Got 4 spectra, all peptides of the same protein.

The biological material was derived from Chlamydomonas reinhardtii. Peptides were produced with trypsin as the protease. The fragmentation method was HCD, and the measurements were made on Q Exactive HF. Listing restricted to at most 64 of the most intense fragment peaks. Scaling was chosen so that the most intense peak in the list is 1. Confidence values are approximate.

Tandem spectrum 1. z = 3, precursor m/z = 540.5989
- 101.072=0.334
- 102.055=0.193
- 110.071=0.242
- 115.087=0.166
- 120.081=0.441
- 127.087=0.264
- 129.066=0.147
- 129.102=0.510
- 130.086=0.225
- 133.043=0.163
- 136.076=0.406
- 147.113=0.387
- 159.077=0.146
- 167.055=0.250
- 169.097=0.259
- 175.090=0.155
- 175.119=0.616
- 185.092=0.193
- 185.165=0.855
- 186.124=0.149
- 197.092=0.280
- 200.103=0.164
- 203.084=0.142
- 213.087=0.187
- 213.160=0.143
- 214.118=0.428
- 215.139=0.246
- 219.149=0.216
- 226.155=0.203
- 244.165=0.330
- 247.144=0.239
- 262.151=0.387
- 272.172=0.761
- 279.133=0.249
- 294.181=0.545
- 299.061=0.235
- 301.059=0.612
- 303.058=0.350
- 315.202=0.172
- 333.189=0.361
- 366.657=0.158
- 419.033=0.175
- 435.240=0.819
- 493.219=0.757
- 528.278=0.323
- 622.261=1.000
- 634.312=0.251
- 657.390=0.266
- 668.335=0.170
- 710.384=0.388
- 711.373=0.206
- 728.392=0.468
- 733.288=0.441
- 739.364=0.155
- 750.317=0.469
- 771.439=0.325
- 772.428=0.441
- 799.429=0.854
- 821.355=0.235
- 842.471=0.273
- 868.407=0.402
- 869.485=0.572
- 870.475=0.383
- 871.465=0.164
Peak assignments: 175.119: y1, 262.151: y2, 333.189: y3, 493.219: y4, 622.261: y5, 750.317: y6, 821.355: y7, 528.278: b4, 728.392: b6, 799.429: b7, 870.475: b8, 733.288: y6-NH3, 366.657: y6-H2O^2, 127.087: b2-NH3^2, 710.384: b6-H2O, 711.373: b6-NH3, 771.439: a7, 842.471: a8, 101.072: Imm-Q, 102.055: Imm-E, 133.043: Imm-C(cam)
Ranked matches:
- LREELSAAQEC[+57.0215]ASR | high

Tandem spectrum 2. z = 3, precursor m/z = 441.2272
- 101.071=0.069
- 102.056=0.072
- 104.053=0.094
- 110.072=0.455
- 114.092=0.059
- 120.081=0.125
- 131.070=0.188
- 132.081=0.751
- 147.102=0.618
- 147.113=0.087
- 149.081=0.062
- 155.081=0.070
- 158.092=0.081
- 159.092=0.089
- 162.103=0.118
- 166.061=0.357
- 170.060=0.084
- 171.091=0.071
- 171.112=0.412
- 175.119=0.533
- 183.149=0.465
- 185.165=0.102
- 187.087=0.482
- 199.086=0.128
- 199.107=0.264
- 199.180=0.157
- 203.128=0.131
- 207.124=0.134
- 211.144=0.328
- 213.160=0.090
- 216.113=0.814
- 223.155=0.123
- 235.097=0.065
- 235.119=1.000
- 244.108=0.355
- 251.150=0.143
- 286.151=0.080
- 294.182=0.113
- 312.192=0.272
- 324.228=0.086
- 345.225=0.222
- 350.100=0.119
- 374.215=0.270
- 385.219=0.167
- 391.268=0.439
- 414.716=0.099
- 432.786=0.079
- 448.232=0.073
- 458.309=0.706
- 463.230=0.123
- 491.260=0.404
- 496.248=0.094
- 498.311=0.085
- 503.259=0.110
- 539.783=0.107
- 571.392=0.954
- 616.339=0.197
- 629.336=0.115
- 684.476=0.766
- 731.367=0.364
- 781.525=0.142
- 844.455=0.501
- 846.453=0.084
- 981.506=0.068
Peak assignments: 175.119: y1, 374.215: y3, 503.259: y4, 616.339: y5, 731.367: y6, 844.455: y7, 981.506: y8, 491.260: y8^2, 539.783: y9^2, 244.108: b2, 158.092: y1-NH3, 286.151: y2-NH3, 216.113: a2, 463.230: internal PHLD, 101.071: Imm-Q, 102.056: Imm-E, 110.072: Imm-H, 159.092: Imm-W
Ranked matches:
- GWPHLDLEAQR | high
Looks chimeric with: TPLLLAVR/2 at m/z 441.79, with 199.107: b2, 312.192: b3, 345.225: y3, 458.309: y4, 571.392: y5, 684.476: y6, 781.525: y7

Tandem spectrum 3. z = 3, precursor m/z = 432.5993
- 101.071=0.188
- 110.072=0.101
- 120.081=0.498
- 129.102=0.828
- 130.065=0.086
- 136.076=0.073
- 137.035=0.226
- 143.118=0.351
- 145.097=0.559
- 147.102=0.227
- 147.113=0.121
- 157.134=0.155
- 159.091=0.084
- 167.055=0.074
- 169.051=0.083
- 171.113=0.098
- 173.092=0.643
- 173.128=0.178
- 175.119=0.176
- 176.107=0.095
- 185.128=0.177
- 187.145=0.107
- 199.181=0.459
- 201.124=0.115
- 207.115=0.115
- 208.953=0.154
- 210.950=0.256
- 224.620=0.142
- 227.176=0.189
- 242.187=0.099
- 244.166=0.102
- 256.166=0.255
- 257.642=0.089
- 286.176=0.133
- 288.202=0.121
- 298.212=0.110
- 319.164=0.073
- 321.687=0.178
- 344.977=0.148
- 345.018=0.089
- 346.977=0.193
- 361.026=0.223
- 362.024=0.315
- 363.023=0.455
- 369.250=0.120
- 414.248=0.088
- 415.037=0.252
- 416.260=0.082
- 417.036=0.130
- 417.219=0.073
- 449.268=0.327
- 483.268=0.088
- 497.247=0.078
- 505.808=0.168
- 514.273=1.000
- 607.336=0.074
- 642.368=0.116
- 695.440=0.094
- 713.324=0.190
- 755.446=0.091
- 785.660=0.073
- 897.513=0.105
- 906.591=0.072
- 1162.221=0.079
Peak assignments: 175.119: y1, 417.219: y4, 514.273: y5, 257.642: y5^2, 642.368: y6, 321.687: y6^2, 755.446: y7, 449.268: y9^2, 505.808: y10^2, 173.092: b2, 286.176: b3, 497.247: y5-NH3, 145.097: a2, 256.166: internal LAA, 298.212: internal ALL, 369.250: internal ALLA, 101.071: Imm-Q
Ranked matches:
- TALLAALKPQGGR | high

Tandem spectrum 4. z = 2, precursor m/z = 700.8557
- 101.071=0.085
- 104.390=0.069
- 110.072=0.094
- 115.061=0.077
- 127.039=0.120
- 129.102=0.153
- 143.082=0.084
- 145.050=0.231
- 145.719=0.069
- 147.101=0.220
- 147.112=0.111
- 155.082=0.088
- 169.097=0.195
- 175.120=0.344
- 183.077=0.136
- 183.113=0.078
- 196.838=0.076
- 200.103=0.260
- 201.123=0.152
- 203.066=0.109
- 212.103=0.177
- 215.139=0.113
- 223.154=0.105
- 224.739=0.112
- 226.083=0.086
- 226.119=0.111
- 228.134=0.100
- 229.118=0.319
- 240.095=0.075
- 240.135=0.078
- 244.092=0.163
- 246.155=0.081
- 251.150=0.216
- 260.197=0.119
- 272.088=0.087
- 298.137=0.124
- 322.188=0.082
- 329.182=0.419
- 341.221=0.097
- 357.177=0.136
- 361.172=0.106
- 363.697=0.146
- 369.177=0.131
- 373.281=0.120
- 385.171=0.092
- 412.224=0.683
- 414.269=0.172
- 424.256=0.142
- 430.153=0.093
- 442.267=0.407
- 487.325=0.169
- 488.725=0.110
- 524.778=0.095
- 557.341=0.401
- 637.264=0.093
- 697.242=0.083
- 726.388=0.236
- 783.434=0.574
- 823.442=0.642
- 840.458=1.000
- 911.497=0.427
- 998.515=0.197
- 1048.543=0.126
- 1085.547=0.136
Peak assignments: 175.120: y1, 246.155: y2, 557.341: y5, 783.434: y7, 840.458: y8, 911.497: y9, 998.515: y10, 1085.547: y11, 229.118: b2, 823.442: y8-NH3, 412.224: y8-NH3^2, 298.137: b3-H2O, 385.171: b4-H2O, 201.123: a2, 155.082: internal GP, 203.066: internal DS, 215.139: internal TL, 226.119: internal AGP
Ranked matches:
- IDSSSAGPEPTLAR | high

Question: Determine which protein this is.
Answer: Uncharacterized protein (CHLRE_16g654800v5, A0A2K3CT47).